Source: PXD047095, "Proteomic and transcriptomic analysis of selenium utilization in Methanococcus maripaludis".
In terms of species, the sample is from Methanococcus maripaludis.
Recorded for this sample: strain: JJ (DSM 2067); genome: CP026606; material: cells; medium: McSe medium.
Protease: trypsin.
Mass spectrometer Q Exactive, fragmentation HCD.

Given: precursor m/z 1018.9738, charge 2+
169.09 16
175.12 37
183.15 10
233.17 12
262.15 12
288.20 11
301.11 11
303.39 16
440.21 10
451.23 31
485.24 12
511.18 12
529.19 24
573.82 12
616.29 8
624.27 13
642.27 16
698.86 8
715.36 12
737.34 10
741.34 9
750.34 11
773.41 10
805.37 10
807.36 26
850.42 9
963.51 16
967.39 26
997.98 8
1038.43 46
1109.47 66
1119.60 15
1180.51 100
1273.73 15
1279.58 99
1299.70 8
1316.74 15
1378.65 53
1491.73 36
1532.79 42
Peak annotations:
175.12  y1 +R
451.23  y3 +FE
750.34  y6 +PSD
807.36  y7 +G
967.39  y8 +C(+57.02)
1038.43  y9 +A
1109.47  y10 +A
1180.51  y11 +A
1279.58  y12 +V
1378.65  y13 +V
1491.73  y14 +L
529.19  b5-NH3
642.27  b6-NH3
741.34  b7-NH3
Call: DSDGK(+43.01)LVVAAAC(+57.02)GPSDFER [90%]
PTMs: carbamylation on K5 and carbamidomethylation on C12
Theoretical neutral mass: 2035.9269 Da
Intensity explained: 64%
Bond coverage: 11 of 18
Residues whose order the peaks leave open: D1-K5, P14-D16, F17-E18